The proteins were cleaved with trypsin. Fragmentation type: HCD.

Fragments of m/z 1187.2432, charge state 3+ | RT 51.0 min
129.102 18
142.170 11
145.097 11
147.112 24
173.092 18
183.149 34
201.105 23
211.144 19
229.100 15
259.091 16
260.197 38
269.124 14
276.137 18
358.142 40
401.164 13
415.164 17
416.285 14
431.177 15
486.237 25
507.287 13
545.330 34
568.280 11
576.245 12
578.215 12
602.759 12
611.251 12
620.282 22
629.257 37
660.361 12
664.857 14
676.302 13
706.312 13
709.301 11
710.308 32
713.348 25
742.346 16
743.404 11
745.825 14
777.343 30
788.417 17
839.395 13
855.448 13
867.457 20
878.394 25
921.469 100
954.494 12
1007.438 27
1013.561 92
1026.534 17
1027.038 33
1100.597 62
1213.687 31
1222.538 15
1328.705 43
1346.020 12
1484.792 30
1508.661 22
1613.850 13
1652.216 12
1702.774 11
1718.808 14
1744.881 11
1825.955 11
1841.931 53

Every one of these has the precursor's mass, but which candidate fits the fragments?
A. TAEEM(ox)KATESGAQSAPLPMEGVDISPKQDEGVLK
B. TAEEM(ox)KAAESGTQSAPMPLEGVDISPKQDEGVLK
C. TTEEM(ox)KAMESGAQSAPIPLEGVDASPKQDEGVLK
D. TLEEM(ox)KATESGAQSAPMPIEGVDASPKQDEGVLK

Option A. The matched b and y ions number 29 for A, 22 for B, 9 for C and 9 for D.

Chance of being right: 99%
Labelled peaks: y17++ = 921.469, y9 = 1013.561, y10 = 1100.597, y17 = 1841.931, y12 = 1328.705, int(PME) = 358.142, y2 = 260.197, int(PMEGVD) = 629.257, int(PL-CO) = 183.149, y5 = 545.330, y19++ 13C = 1027.038, b14-H2O++ = 710.308, y11 = 1213.687, b7 = 777.343, y14 = 1484.792, b9 = 1007.438, b8 = 878.394, b7-CH4SO = 713.348, y1 = 147.112, int(PM-CO) = 201.105, b15 = 1508.661, int(PL) = 211.144, y1-H2O = 129.102, b2 = 173.092, int(M(ox)K) = 276.137, y7 = 788.417, y19++ = 1026.534, int(PMEG) = 415.164, int(EE) = 259.091, b4 = 431.177, b12 = 1222.538, int(PM) = 229.100, b15-H2O++ = 745.825, y12++ = 664.857, y4 = 416.285, b17 = 1718.808, y9++ = 507.287, b6 = 706.312, int(EGVD) = 401.164, y15 = 1613.850, b11++ = 576.245, b5 = 578.215, y6 = 660.361, b12-H2O++ = 602.759, int(PLPME) = 568.280, y16 = 1744.881, a2 = 145.097